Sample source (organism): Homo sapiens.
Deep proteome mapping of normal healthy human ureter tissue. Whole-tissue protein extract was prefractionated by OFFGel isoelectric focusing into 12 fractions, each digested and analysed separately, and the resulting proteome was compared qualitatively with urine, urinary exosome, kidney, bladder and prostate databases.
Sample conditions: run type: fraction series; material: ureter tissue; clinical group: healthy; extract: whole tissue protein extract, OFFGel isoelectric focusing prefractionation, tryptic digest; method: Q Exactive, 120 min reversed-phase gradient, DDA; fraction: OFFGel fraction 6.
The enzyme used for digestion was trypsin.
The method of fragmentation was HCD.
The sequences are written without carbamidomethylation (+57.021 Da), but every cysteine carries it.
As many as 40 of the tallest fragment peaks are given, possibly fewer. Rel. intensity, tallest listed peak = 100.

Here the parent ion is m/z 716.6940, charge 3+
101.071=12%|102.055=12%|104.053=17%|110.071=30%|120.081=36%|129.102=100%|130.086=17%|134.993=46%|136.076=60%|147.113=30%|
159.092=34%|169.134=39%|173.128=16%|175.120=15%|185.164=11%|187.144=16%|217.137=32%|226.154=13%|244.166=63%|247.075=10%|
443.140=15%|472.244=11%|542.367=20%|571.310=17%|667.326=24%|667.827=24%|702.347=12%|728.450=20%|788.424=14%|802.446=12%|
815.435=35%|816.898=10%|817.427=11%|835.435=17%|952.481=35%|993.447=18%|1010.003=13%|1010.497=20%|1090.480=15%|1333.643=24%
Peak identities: y1 at 147.113 | y2 at 244.166 | y5 at 542.367 | y6 at 728.450 | y11 at 1333.643 | y11^2 at 667.326 | y16^2 at 952.481 | b7 at 815.435 | y1-18 at 129.102 | y1-17 at 130.086 | y2-18 at 226.154 | b9-17 at 1010.497 | a2 at 217.137 | int MD at 247.075 | int PDDD at 443.140 | int DDKL at 472.244 | imm M at 104.053 | imm Y at 136.076 | imm W at 159.092 | y11^2+i at 667.827
Assignment: LMDDKLVPDDDYWGKIPK (prob. 90%)
Mods: none | Chemical formula: C98H150N22O30S | Explained intensity: 62% | Species: Homo sapiens | Order not fixed by the main ion series: L1-M2, D3-V7, P8-Y12, G14-I16